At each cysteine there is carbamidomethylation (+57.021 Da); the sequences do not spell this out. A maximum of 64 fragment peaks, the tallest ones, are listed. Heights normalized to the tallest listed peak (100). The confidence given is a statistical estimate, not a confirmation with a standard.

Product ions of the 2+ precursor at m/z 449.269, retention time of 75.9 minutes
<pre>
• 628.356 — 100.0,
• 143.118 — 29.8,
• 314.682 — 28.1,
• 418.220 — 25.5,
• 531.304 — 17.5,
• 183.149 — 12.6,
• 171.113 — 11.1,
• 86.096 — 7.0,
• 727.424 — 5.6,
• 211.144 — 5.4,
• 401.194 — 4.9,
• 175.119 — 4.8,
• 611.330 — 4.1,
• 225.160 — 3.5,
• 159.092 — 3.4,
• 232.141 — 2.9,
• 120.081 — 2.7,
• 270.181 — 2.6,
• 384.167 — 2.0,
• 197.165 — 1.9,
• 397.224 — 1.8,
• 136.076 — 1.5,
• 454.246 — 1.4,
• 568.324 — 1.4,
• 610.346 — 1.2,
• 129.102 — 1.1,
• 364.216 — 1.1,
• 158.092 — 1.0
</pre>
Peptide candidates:
  GLVPLWGR (0.99)
Modifications: none
Theoretical neutral mass: 896.5232 Da
Share of listed intensity explained: 95%
Cleavages seen: 6 of 7
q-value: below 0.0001
Order not fixed by the main ion series: G1-L2
Peak identities:
<pre>
• 628.356 — 100.0 <y5>,
• 143.118 — 29.8 <a2>,
• 314.682 — 28.1 <y5^2>,
• 418.220 — 25.5 <y3>,
• 531.304 — 17.5 <y4>,
• 183.149 — 12.6 <PL-CO internal>,
• 171.113 — 11.1 <b2>,
• 86.096 — 7.0 <L/I immonium>,
• 727.424 — 5.6 <y6>,
• 211.144 — 5.4 <PL internal>,
• 401.194 — 4.9 <y3-NH3>,
• 175.119 — 4.8 <y1>,
• 611.330 — 4.1 <y5-NH3>,
• 225.160 — 3.5 <?>,
• 159.092 — 3.4 <W immonium>,
• 232.141 — 2.9 <y2>,
• 120.081 — 2.7 <?>,
• 270.181 — 2.6 <b3>,
• 384.167 — 2.0 <?>,
• 197.165 — 1.9 <?>,
• 397.224 — 1.8 <PLW internal>,
• 136.076 — 1.5 <?>,
• 454.246 — 1.4 <PLWG internal>,
• 568.324 — 1.4 <?>,
• 610.346 — 1.2 <?>,
• 129.102 — 1.1 <?>,
• 364.216 — 1.1 <y6^2>,
• 158.092 — 1.0 <y1-NH3>
</pre>

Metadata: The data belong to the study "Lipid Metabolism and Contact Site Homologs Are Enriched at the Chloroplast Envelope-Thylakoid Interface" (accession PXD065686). The sample was sourced from Lathyrus oleraceus. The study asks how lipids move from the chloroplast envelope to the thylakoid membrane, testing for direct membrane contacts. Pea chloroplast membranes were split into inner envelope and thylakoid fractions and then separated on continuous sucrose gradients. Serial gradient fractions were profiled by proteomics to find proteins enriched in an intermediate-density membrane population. Sample conditions: material: chloroplast membrane fraction; extract: sucrose gradient membrane fraction, in-gel tryptic digest. Protease used: trypsin. These spectra were measured on Orbitrap Eclipse.